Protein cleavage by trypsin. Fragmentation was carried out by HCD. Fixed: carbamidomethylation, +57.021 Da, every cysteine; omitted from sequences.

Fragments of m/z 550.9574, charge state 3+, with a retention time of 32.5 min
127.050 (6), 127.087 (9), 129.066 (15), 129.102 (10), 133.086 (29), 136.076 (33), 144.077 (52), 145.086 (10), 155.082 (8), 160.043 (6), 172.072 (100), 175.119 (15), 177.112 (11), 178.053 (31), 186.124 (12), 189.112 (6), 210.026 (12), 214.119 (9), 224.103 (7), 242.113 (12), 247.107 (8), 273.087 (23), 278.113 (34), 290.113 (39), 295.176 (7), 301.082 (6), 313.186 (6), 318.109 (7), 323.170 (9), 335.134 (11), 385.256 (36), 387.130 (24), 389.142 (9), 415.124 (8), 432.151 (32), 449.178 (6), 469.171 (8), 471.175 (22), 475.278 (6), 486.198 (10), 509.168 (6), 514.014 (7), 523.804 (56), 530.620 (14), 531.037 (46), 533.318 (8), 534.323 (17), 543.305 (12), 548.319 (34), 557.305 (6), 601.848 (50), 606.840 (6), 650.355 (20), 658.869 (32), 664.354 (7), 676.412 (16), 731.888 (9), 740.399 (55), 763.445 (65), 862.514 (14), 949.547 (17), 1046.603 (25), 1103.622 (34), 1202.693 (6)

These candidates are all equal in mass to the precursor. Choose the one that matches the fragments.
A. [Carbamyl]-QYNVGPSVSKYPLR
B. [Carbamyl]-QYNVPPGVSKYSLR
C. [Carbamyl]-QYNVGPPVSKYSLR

[Carbamyl]-QYNVGPSVSKYPLR, listed as A. Matched b and y ion counts: 18 for A, 9 for B and 13 for C.

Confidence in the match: 0.85
Assigned peaks: 127.087 -> int(GP-CO); 136.076 -> imm(Y); 144.077 -> a1; 155.082 -> int(GP); 172.072 -> b1; 175.119 -> y1; 186.124 -> int(NV-CO); 214.119 -> int(NV); 224.103 -> int(GPS-H2O); 242.113 -> int(GPS); 278.113 -> int(YN); 318.109 -> b2-NH3; 335.134 -> b2; 385.256 -> y3; 432.151 -> b3-NH3; 449.178 -> b3; 475.278 -> y8(2+); 523.804 -> y9(2+); 543.305 -> y10-H2O(2+); 548.319 -> y4; 601.848 -> y11(2+); 650.355 -> y12-NH3(2+); 658.869 -> y12(2+); 676.412 -> y5; 731.888 -> y13-NH3(2+); 740.399 -> y13(2+); 763.445 -> y6; 862.514 -> y7; 949.547 -> y8; 1046.603 -> y9; 1103.622 -> y10; 1202.693 -> y11